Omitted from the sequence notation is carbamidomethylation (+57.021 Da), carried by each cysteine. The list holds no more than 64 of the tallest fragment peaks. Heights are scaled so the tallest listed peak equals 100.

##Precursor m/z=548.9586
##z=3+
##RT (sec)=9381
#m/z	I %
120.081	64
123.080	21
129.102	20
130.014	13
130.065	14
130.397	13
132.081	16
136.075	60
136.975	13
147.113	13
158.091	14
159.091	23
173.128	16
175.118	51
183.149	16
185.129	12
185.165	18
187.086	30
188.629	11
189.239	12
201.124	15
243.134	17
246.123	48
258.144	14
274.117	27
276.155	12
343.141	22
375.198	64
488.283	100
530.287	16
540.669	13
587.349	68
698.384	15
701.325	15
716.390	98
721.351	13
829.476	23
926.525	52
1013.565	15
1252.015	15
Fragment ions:
158.091: y1-NH3
159.091: immonium W
173.128: internal SL-CO
175.118: y1
185.129: internal LA
201.124: internal SL
243.134: internal LE
246.123: a2
258.144: internal SLG
274.117: b2
343.141: b3-H2O
375.198: y3
488.283: y4
587.349: y5
698.384: y6-H2O
701.325: b7-H2O
716.390: y6
829.476: y7
926.525: y8
1013.565: y9
What it could be:
- SWSLGTSPLEVLAER (99%)
Calculated monoisotopic mass: 1643.8519 Da
Precursor error: +1.3 ppm
Intensity explained: 64%
Cleavages seen: 9 of 14
Species: Mus musculus
Measured neutral mass: 1643.854 Da

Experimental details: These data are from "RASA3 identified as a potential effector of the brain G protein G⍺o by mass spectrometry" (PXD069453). organism=Mus musculus. Conditions of this sample: material: whole brain lysate immunoprecipitate; treatment: control IgG IP; extract: gel plug in-gel tryptic digest. The protease here was trypsin. Instrument used: Q Exactive Plus. Fragmentation used: HCD.